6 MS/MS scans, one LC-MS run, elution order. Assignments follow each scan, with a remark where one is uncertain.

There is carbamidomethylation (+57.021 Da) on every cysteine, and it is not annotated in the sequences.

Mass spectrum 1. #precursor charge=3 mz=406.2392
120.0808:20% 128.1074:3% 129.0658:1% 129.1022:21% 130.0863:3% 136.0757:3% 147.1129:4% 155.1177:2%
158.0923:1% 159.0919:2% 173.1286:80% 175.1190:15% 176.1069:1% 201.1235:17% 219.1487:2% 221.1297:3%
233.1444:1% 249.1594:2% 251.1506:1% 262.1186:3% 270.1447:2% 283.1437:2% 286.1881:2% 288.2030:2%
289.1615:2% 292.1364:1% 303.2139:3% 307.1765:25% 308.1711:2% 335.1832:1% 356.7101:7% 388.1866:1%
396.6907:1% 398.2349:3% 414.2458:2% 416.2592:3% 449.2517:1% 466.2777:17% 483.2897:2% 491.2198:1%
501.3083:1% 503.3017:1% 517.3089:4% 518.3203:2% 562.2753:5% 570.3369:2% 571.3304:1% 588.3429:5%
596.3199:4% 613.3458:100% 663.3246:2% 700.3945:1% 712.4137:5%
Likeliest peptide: KLGTTQATQLR [0.90]
Explained intensity: 9%
Source protein: B30.2/SPRY domain-containing protein (si:ch211-14a17.10, A0A8P4GA14)
Peaks accounted for:
158.0923	y1-NH3
175.1190	y1
251.1506	b5^2
288.2030	y2
416.2592	y3
483.2897	b5-H2O
501.3083	b5
517.3089	y4
570.3369	y5-H2O
588.3429	y5
700.3945	b7

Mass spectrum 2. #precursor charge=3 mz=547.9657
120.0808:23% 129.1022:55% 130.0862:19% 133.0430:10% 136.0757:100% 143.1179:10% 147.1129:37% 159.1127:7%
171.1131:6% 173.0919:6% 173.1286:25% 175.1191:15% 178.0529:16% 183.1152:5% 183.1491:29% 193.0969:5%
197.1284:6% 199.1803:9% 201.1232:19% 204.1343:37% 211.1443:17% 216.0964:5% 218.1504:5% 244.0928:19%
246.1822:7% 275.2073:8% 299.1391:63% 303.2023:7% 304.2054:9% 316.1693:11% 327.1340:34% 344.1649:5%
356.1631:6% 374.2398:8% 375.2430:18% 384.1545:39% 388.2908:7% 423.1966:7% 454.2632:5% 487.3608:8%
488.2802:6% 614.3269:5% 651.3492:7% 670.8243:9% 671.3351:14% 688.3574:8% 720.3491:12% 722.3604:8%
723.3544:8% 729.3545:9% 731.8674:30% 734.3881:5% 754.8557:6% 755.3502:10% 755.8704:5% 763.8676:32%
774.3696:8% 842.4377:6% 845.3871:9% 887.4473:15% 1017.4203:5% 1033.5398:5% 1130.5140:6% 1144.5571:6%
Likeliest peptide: ILT[-18.0106]AVEGDCDVVLKK [0.25]; ILTAVE[-18.0106]GDCDVVLKK [0.10]; none of these [0.65]
Peaks accounted for (best match):
129.1022	y1-H2O
130.0862	y1-NH3
133.0430	C(cam) immonium
147.1129	y1
199.1803	a2
275.2073	y2
388.2908	y3
487.3608	y4
1033.5398	y9
1144.5571	y10-H2O

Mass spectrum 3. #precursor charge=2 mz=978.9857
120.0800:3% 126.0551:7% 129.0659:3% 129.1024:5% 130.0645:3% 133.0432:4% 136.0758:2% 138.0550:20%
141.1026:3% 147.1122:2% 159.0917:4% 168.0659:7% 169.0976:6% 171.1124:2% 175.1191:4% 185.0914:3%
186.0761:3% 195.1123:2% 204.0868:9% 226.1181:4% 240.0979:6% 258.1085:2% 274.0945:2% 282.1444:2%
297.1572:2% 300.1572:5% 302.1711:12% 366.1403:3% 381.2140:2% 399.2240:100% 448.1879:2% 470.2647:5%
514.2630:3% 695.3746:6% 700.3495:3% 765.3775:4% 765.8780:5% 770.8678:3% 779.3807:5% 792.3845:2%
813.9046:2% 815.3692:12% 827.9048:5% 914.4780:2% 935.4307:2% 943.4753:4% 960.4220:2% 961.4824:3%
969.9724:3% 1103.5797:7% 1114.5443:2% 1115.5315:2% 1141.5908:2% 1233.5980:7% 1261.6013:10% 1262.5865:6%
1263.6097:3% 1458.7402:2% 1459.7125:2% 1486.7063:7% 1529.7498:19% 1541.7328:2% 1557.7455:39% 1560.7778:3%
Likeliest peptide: VREEWDKGNFPQAPPSV isolated at M+1 [0.99]
Explained intensity: 66%
Source protein: Vitamin K-dependent protein C (proca, A0A8P4KGN8)
Peaks accounted for:
120.0800	F immonium
141.1026	int AP-CO
159.0917	W immonium
169.0976	int AP
185.0914	int PS
195.1123	int PP
226.1181	int PQ
282.1444	int PPS
297.1572	int PQA
302.1711	y3
381.2140	y4-H2O
399.2240	y4
470.2647	y5
514.2630	b4
695.3746	y7
700.3495	b5
770.8678	b13-NH3^2
779.3807	b13^2
815.3692	b6
827.9048	b14^2
943.4753	b7
969.9724	parent-NH3^2
1114.5443	b9
1141.5908	y11
1233.5980	a10
1261.6013	b10
1486.7063	b12
1529.7498	a13
1557.7455	b13

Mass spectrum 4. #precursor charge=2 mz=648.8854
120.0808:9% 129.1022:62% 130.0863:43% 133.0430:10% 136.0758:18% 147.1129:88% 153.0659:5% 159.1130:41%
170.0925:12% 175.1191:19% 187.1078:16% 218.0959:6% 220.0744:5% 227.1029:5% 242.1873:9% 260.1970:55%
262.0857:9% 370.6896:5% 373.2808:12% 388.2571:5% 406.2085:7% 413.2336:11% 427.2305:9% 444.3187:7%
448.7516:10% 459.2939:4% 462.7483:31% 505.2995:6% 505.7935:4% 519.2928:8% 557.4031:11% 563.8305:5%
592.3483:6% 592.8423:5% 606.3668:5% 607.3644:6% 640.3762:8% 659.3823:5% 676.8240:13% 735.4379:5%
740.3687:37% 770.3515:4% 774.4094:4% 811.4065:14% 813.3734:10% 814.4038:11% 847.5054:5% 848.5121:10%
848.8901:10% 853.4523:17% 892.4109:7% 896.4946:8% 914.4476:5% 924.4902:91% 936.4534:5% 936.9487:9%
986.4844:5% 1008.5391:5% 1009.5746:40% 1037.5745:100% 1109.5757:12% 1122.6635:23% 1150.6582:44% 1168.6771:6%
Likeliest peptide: LGPNRSDIALLK [0.99]
Explained intensity: 66%
Source protein: Plasminogen (plg, A0A8C4EPU0)
Peaks accounted for:
129.1022	y1-H2O
130.0863	y1-NH3
147.1129	y1
242.1873	y2-H2O
260.1970	y2
370.6896	b7^2
373.2808	y3
427.2305	b8^2
444.3187	y4
462.7483	b9^2
519.2928	b10^2
557.4031	y5
563.8305	y10^2
592.3483	y11^2
640.3762	parent-NH3^2
740.3687	b7
853.4523	b8
896.4946	a9
924.4902	b9
1009.5746	a10
1037.5745	b10
1122.6635	a11
1150.6582	b11

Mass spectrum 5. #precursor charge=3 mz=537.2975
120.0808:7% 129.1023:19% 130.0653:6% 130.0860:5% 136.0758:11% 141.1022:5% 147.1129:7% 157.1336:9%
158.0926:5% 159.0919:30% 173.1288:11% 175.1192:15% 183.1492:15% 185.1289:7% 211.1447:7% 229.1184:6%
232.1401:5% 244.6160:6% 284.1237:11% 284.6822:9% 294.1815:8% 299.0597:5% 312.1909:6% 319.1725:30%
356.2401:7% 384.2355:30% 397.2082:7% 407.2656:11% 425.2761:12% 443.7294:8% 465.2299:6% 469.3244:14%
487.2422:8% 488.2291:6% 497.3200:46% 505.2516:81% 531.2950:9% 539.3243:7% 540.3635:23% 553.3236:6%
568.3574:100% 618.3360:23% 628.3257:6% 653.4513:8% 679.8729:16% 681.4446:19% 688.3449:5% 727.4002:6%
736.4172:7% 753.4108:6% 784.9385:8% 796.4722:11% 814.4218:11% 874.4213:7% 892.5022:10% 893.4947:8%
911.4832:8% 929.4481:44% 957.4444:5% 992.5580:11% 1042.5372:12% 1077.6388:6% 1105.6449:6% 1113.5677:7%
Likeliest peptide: RGGIIAIDN[-17.0265]VLWSGR [0.75]; none of these [0.25]
Peaks accounted for:
157.1336	int IA-CO
158.0926	y1-NH3
159.0919	W immonium
175.1192	y1
185.1289	int IA
229.1184	int ID
232.1401	y2
244.6160	y4-NH3^2
284.6822	b6^2
319.1725	y3
356.2401	a4
384.2355	b4
465.2299	y8^2
469.3244	a5
487.2422	y4-H2O
488.2291	y4-NH3
497.3200	b5
505.2516	y4
531.2950	parent-H2O^3
540.3635	a6
553.3236	b11^2
568.3574	b6
618.3360	y5
653.4513	a7
681.4446	b7
727.4002	y14^2
796.4722	b8
814.4218	y7
893.4947	b9
929.4481	y8
992.5580	b10
1042.5372	y9
1077.6388	a11
1105.6449	b11
1113.5677	y10

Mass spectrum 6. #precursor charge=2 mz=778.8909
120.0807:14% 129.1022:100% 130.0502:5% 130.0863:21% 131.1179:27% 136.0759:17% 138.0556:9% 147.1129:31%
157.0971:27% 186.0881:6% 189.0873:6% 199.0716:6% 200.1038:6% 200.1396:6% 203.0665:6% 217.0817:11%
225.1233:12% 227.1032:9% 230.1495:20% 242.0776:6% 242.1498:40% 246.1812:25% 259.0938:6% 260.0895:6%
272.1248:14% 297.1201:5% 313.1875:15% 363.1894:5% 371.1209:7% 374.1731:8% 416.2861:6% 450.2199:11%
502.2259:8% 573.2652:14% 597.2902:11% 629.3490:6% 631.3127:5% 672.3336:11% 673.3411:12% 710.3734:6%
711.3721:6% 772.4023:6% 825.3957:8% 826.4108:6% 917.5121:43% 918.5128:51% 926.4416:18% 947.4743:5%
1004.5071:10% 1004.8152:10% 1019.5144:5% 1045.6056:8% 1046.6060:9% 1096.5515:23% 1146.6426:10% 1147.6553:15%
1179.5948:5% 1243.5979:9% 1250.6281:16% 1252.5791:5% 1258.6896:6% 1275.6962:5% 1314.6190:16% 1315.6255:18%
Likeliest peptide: LQAM[+15.9949]GLTDLFSSEK isolated at M+1 [0.99]
Explained intensity: 44%
Source protein: Antithrombin-III (serpinc1, A0A8P4GC31)
Peaks accounted for:
120.0807	F immonium
129.1022	y1-H2O
130.0863	y1-NH3
147.1129	y1
225.1233	b2-NH3
242.1498	b2
313.1875	b3
363.1894	y3
450.2199	y4
597.2902	y5
710.3734	y6
711.3721	y6+i
825.3957	y7
926.4416	y8
1096.5515	y10
1179.5948	y11-CH4SO
1243.5979	y11
1250.6281	y12-CH4SO
1314.6190	y12
1315.6255	y12+i

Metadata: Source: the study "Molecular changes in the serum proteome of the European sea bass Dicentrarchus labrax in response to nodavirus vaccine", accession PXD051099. The analysed material came from Dicentrarchus labrax. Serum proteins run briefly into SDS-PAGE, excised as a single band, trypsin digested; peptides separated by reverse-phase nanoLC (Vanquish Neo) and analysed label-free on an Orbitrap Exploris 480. Recorded for this sample: material: blood serum. Enzyme used for proteolysis: trypsin. Tandem mass spectra were obtained on Orbitrap Exploris 480.